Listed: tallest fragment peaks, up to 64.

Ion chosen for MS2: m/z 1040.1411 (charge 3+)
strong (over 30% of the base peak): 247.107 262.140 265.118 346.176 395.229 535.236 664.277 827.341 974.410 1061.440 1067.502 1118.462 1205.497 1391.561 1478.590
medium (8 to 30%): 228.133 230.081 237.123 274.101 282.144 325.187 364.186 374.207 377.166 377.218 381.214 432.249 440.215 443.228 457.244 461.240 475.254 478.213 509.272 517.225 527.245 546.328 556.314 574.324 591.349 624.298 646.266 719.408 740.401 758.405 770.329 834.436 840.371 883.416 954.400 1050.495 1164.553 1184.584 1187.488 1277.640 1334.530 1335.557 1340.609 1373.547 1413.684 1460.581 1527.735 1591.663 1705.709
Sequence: YTVPLPSPVQDSENLSGESGSFYEGTDDK - firm
Formula: C135H200N32O53; Explained intensity: 83%; Backbone bonds with an ion: 20 of 28; Order not fixed by the main ion series: Y1-T2, P6-S7, P8-E13, D28-K29
Labelled peaks: 262.14 y2 | 377.17 y3 | 478.21 y4 | 535.24 y5 | 664.28 y6 | 827.34 y7 | 974.41 y8 | 1061.44 y9 | 1118.46 y10 | 1205.50 y11 | 1334.53 y12 | 1391.56 y13 | 1478.59 y14 | 1591.66 y15 | 1705.71 y16 | 265.12 b2 | 364.19 b3 | 461.24 b4 | 574.32 b5 | 758.41 b7 | 1413.68 b13 | 1527.74 b14 | 517.23 y5-H2O | 646.27 y6-H2O | 1187.49 y11-H2O | 1373.55 y13-H2O | 1460.58 y14-H2O | 247.11 b2-H2O | 346.18 b3-H2O | 443.23 b4-H2O | 556.31 b5-H2O | 740.40 b7-H2O | 237.12 a2 | 546.33 a5 | 228.13 int VQ | 274.10 int SGE | 282.14 int PSP | 325.19 int PVQ | 381.21 int PSPV | 395.23 int PLPS | 440.22 int PVQD | 509.27 int PSPVQ | 527.25 int PVQDS | 591.35 int PLPSPV | 624.30 int PSPVQD

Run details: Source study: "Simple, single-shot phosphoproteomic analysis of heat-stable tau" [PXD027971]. Organisms in this study: Macaca mulatta and Rattus norvegicus. Experimental condition: material: dorsolateral prefrontal cortex; time: 25.3 years of age; age group: aged; extract: heat-stable fraction, total lysate (unenriched). Enzyme used for proteolysis: trypsin. MS/MS acquired on Q Exactive.